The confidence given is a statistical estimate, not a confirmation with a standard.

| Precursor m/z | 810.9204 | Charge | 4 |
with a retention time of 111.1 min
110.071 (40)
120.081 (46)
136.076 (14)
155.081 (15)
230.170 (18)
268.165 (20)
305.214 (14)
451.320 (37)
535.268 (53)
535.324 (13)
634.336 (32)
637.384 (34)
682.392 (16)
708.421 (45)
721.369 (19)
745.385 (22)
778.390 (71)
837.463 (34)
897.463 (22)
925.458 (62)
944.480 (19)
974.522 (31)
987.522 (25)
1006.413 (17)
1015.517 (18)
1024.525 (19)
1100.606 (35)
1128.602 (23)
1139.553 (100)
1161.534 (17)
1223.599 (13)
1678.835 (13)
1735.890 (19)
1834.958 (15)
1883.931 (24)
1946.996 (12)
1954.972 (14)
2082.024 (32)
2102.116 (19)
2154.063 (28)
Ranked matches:
1. [TMTpro]-DDVSGFVDPGLVLQDAQALHEAGEK[TMTpro] with a sodium ion in place of a proton (+21.982 Da) (unlocalised): 90%
Source protein: Annexin A8 (Anxa8, O35640); Position in protein: 168-192; Organism: Mus musculus; Neutral mass: 3239.652 Da
Ion assignments:
  1139.553 b8
  778.390 b5
  925.458 b6
  535.268 b2
  120.081 imm F
  708.421 y4
  110.071 imm H
  451.320 y1
  637.384 y3
  837.463 y5
  634.336 b3
  974.522 y6
  2154.063 b18
  1883.931 b15
  897.463 a6
  268.165 internal PGL
  721.369 b4
  1735.890 y13
  2102.116 y17
  1024.525 b7
  155.081 internal PG
  1834.958 y14
  1954.972 b16
  305.214 whole tag

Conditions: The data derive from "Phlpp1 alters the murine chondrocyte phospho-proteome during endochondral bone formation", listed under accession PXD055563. The sample was prepared from Mus musculus. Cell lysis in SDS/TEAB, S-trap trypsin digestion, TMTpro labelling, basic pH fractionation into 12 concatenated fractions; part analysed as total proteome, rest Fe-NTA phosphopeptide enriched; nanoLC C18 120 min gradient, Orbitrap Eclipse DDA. Recorded for this sample: material: chondrocytes; extract: total protein (unenriched); fraction: 07. Proteolysis: trypsin.